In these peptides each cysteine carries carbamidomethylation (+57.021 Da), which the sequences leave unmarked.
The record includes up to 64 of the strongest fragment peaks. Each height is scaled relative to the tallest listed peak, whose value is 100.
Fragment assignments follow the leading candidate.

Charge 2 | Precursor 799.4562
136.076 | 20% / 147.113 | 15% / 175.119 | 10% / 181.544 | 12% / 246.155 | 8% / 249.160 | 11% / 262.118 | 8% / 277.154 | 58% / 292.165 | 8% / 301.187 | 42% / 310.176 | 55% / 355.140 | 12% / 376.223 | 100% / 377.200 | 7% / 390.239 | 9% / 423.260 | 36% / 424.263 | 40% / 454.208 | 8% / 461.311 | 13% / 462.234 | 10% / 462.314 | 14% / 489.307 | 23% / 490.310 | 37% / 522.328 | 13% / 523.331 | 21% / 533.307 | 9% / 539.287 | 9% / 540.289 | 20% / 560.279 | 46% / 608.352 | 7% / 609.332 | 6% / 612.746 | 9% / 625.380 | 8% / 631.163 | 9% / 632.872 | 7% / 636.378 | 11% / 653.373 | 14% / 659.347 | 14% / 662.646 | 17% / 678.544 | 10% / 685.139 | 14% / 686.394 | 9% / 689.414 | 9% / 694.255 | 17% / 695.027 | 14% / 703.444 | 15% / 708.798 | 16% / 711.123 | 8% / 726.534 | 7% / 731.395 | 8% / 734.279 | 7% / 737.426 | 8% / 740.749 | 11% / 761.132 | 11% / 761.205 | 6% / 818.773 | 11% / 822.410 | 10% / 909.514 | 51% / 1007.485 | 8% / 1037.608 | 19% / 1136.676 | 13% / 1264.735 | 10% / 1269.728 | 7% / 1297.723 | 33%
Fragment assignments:
147.113	y1
301.187	y3
909.514	y11
1037.608	y12
1136.676	y13
1264.735	y15
632.872	y15++
689.414	y16++
462.234	b5
1297.723	b15
1269.728	a15
136.076	immonium Y
Best candidate: GYLGAVKPLAGAAGAPGK [90%]
Chemical formula: C73H120N20O20; Theoretical neutral mass: 1596.8988 Da; Bonds covered: 7 of 17; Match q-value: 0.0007; Protein's organism: Homo sapiens; Observed mass: 1596.898 Da

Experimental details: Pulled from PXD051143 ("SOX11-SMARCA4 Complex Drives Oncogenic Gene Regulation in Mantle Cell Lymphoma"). Taxonomy: Homo sapiens. Conditions of this sample: strain: JVM2; material: nuclear protein extract; genotype: BioID2-SOX11 fusion; treatment: doxycycline 0.1 ug/mL and biotin 50 uM; time: 24 h; extract: streptavidin pull-down of biotinylated proteins. Digestion protease: trypsin. How were the spectra acquired? On Orbitrap Fusion Lumos, using HCD.